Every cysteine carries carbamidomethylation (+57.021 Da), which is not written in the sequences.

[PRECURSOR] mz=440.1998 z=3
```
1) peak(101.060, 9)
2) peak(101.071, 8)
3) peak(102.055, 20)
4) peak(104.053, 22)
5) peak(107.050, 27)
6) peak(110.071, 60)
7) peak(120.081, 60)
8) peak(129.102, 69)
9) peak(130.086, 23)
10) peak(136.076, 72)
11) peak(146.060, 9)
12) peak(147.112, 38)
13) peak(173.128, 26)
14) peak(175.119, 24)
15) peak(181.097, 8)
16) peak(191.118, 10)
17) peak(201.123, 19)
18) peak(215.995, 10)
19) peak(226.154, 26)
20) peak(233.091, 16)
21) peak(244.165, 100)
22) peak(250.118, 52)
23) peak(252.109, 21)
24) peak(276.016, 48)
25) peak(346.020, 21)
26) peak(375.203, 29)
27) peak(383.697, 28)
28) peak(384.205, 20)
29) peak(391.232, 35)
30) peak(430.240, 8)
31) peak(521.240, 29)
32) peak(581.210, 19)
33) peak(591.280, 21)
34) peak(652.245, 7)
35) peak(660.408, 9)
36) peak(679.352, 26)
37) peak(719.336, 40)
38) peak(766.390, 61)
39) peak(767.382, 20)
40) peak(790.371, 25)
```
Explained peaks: 147.11 [y1], 244.17 [y2], 375.20 [y3], 591.28 [y5], 719.34 [y7], 790.37 [y8], 521.24 [y11²⁺], 129.10 [y1-H2O], 130.09 [y1-NH3], 226.15 [y2-H2O], 250.12 [a2], 252.11 [internal GGH], 102.06 [imm(E)], 104.05 [imm(M)], 110.07 [imm(H)], 136.08 [imm(Y)]
ID: NYGGHAGASEMPK, 0.99
Modified residues: none; Monoisotopic mass: 1317.5772 Da; Cleavages seen: 7 of 12; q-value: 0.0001; Protein: Eukaryotic translation initiation factor 3 subunit L (TGGT1_273460, A0A125YVE2); Taxon: Toxoplasma gondii; Neutral mass: 1317.578 Da

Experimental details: The biological source of the sample is Toxoplasma gondii GT1. Toxoplasma gondii tachyzoites with the rhoptry kinase RON13 knocked down were compared with parental parasites. RON4 was immunoprecipitated and analysed by mass spectrometry to study the RON complex. The study aims to show how RON13 affects phosphorylation and invasion. The proteins were cleaved with trypsin. The peptides were measured on Q Exactive Plus.